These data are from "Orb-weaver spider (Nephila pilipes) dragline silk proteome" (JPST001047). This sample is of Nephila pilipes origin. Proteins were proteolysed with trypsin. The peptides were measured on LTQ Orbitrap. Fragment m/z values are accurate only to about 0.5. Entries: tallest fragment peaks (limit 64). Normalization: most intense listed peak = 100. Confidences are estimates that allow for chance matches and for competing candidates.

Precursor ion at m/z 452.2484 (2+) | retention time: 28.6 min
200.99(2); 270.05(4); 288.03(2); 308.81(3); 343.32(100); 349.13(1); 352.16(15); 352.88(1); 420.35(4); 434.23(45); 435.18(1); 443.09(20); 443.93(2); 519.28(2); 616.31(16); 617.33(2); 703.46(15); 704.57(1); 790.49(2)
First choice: LSSPVASSR - 0.99
Formula: C37H66N12O14
Calculated monoisotopic mass: 902.4821 Da
Precursor mass error: +0.1 ppm
Bond coverage: 6 of 8
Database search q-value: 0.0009
Source protein: Minor ampullate spidroin 1B variant 2 (MiSp1B2, A0A8X6UT61)
Order not shown by the fragments: S7-R9
Identified fragments:
| m/z | ion |
|---|---|
| 349.13 | y_3 +SSR |
| 420.35 | y_4 +A |
| 519.28 | y_5 +V |
| 616.31 | y_6 +P |
| 308.81 | y_6^2+ |
| 703.46 | y_7 +S |
| 352.16 | y_7^2+ |
| 790.49 | y_8 +S |
| 200.99 | b_2 +LS |
| 343.32 | y_7-H2O^2+ |
| 270.05 | b_3-H2O |
| 443.09 | precursor-H2O^2+ |
| 617.33 | y_6 M+1 |
| 704.57 | y_7 M+1 |